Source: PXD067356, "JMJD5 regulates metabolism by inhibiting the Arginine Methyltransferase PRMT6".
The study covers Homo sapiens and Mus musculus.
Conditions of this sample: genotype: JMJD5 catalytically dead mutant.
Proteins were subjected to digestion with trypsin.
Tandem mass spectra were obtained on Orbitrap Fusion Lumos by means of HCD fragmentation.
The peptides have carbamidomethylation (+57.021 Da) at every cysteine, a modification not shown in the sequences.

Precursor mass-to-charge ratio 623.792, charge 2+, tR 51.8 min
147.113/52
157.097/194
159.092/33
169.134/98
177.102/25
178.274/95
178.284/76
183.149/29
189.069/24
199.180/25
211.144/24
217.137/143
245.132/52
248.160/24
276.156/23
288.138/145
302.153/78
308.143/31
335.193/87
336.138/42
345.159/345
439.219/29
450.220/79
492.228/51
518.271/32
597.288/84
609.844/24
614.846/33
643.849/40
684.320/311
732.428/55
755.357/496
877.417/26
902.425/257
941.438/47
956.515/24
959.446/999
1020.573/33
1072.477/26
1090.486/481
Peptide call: (carb)-LMGFASFDSTK (0.75) or anything else (0.25)
Measured neutral mass: 1245.569 Da
Ions assigned: 147.11 = y1; 248.16 = y2; 335.19 = y3; 450.22 = y4; 597.29 = y5; 684.32 = y6; 755.36 = y7; 902.43 = y8; 959.45 = y9; 1090.49 = y10; 157.10 = b1; 288.14 = b2; 345.16 = b3; 492.23 = b4; 941.44 = y9-H2O; 1072.48 = y10-H2O; 189.07 = int MG; 336.14 = int MGF